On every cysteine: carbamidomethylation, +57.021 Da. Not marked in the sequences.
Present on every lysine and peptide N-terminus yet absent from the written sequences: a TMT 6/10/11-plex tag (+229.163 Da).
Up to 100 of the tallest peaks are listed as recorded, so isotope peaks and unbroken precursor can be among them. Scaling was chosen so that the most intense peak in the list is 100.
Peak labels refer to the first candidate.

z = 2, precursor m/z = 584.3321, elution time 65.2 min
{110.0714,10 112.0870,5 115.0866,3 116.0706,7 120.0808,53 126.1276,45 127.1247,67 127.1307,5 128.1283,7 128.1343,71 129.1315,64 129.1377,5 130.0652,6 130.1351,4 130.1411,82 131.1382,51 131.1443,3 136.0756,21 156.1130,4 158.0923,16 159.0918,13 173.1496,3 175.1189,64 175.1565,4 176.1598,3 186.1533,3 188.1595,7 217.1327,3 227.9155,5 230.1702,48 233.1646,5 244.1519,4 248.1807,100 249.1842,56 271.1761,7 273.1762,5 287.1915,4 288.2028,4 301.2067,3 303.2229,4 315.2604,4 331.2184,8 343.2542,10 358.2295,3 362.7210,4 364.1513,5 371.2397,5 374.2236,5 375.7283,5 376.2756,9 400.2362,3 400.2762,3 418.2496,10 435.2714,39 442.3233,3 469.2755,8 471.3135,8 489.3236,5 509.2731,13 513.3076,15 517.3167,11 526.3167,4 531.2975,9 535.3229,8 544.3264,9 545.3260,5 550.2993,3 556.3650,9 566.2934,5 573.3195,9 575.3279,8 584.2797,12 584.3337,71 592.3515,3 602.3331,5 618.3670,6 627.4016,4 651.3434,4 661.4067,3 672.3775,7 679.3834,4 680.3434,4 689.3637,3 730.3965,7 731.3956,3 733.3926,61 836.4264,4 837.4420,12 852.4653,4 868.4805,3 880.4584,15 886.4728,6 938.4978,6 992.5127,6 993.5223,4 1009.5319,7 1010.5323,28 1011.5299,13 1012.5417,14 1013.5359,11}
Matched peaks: {"175.1189": "y1 +R", "288.2028": "y2 +L", "435.2714": "y3 +F", "550.2993": "y4 +D", "651.3434": "y5 +T", "837.4420": "y7 +SV", "331.2184": "b1 +T", "418.2496": "b2 +S", "517.3167": "b3 +V", "618.3670": "b4 +T", "733.3926": "b5 +D", "880.4584": "b6 +F", "158.0923": "y1-NH3", "271.1761": "y2-NH3", "400.2362": "b2-H2O", "303.2229": "a1", "489.3236": "a3", "852.4653": "a6", "575.3279": "precursor-H2O++", "584.3337": "precursor++", "364.1513": "int. TDF", "112.0870": "imm R-NH3", "120.0808": "imm F", "230.1702": "intact tag", "126.1276": "reporter ion", "127.1247": "reporter ion", "127.1307": "reporter ion", "128.1283": "reporter ion", "128.1343": "reporter ion", "129.1315": "reporter ion", "129.1377": "reporter ion", "130.1351": "reporter ion", "130.1411": "reporter ion", "131.1382": "reporter ion", "131.1443": "reporter ion"}
Proposed sequence: TSVTDFLR
P(correct): 0.99
Theoretical neutral mass: 1166.6498 Da; Backbone bonds with an ion: 7 of 7; From protein: pre-rRNA 2'-O-ribose RNA methyltransferase FTSJ3 (FTSJ3, Q8IY81); Protein positions: 252-259; Organism: Homo sapiens; Precursor neutral mass: 1166.650 Da; Residues the ladder does not order: none

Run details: The biological material was derived from Homo sapiens. Sample conditions: strain: HEK293; material: cell lysate; treatment: anti-myc co-immunoprecipitation (PMP22 bait); extract: anti-myc immunoprecipitate; method: TMT 6-plex, MudPIT LC-MS/MS. Digest: trypsin. Dissociation method: HCD.